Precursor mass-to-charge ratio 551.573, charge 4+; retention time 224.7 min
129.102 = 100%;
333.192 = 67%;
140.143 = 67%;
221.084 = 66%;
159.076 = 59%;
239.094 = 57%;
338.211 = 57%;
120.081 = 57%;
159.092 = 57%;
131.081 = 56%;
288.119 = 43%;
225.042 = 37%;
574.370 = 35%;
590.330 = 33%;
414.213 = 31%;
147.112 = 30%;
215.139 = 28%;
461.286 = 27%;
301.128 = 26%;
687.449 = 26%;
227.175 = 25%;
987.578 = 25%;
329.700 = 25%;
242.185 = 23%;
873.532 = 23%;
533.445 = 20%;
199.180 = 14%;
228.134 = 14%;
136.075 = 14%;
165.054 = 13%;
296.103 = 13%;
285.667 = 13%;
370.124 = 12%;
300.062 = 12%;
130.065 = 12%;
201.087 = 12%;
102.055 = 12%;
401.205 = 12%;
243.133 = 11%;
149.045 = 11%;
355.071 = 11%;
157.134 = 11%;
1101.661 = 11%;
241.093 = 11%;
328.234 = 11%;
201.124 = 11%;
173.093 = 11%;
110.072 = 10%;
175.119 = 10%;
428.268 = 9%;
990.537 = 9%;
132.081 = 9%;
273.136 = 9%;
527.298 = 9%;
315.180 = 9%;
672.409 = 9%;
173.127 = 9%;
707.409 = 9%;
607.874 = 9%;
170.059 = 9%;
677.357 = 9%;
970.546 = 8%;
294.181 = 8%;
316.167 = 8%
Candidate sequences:
1) KKFDAISAELLNWILKWK | 99%
PTMs: none
Chemical formula: C107H167N25O25
Neutral mass: 2202.263 Da
Stretches of unproven order: F3-A5, I6-S7, A8-E9
Ions assigned:
  102.055 immonium E
  120.081 immonium F
  129.102 b2++
  147.112 y1
  159.092 immonium W
  288.119 int(SAE)
  315.180 y2-H2O
  316.167 y2-NH3
  333.192 y2
  401.205 int(ISAE)
  414.213 int(LNW)
  461.286 y3
  527.298 int(LLNW)
  574.370 y4
  590.330 b5
  687.449 y5
  707.409 y11++
  873.532 y6
  970.546 y7-NH3
  987.578 y7
  990.537 b9

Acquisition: This one is from Homo sapiens. Recorded for this sample: material: fibroblast cells; treatment: interleukin 1-beta; extract: nuclear protein fraction; method: data-dependent LC-MS/MS, Q Exactive, label-free. The digestion used trypsin. The spectra were recorded with HCD fragmentation.